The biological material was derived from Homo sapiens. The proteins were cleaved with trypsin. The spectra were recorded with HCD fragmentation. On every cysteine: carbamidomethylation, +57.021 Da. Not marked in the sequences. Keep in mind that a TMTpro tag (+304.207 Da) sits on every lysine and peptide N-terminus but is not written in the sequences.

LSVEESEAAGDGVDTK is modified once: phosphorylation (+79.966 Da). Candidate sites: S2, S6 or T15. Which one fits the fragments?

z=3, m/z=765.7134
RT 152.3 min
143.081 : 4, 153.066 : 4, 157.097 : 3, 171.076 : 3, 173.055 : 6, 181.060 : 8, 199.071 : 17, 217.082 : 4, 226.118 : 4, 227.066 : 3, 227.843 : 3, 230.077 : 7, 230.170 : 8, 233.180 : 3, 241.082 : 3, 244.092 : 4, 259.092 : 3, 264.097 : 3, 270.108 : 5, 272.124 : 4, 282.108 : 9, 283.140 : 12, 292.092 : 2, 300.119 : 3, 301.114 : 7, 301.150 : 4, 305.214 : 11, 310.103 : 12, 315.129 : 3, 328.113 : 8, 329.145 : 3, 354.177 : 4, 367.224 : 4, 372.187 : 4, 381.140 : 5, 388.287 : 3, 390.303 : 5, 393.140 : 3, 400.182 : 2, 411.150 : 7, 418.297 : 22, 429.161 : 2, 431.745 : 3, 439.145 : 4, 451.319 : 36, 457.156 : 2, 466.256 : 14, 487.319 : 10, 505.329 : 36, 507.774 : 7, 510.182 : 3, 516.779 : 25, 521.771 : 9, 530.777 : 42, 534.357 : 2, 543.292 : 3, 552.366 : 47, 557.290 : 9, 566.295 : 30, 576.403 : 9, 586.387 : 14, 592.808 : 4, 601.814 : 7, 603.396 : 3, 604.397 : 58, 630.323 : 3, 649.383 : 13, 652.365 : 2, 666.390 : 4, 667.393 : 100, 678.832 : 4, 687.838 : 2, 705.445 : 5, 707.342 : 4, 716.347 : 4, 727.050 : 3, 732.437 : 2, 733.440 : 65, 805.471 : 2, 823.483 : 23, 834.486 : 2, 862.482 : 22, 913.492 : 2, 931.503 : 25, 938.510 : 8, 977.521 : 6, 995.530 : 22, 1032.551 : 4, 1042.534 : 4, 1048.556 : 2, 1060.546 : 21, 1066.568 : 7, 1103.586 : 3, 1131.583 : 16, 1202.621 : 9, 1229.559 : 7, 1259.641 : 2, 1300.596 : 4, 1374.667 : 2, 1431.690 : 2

b2 at 505.329, b3 at 604.397 and b4 at 733.440: consistent with S6, not with S2. y2 at 552.366, y3 at 667.393 and y5 at 823.483 can be matched with the modification on S6, but not with it on T15. Position of the modification: S6. Written out: LSVEES[Phospho]EAAGDGVDTK.

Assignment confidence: very strong, 99%
Marked peaks: 143.08 = int AA, 157.10 = int GV, 173.06 = int GD, 199.07 = int DT-H2O, 217.08 = int DT, 230.08 = int GDG, 241.08 = int EE-H2O, 244.09 = int AGD, 259.09 = int EE, 272.12 = int EAA, 301.11 = int AGDG, 305.21 = whole tag, 315.13 = int AAGD, 329.15 = int EAAG, 390.30 = a1, 418.30 = b1, 451.32 = y1, 487.32 = b2-H2O, 505.33 = b2, 534.36 = y2-H2O, 552.37 = y2, 576.40 = a3, 586.39 = b3-H2O, 604.40 = b3, 649.38 = y3-H2O, 667.39 = y3, 705.45 = a4, 733.44 = b4, 805.47 = y5-H2O, 823.48 = y5, 834.49 = a5, 862.48 = b5, 931.50 = b6-H3PO4, 938.51 = y6, 977.52 = y7-H2O, 995.53 = y7, 1048.56 = y8-H2O, 1060.55 = b7-H3PO4, 1066.57 = y8, 1131.58 = b8-H3PO4, 1202.62 = b9-H3PO4, 1229.56 = b8, 1259.64 = b10-H3PO4, 1300.60 = b9, 1374.67 = b11-H3PO4, 1431.69 = b12-H3PO4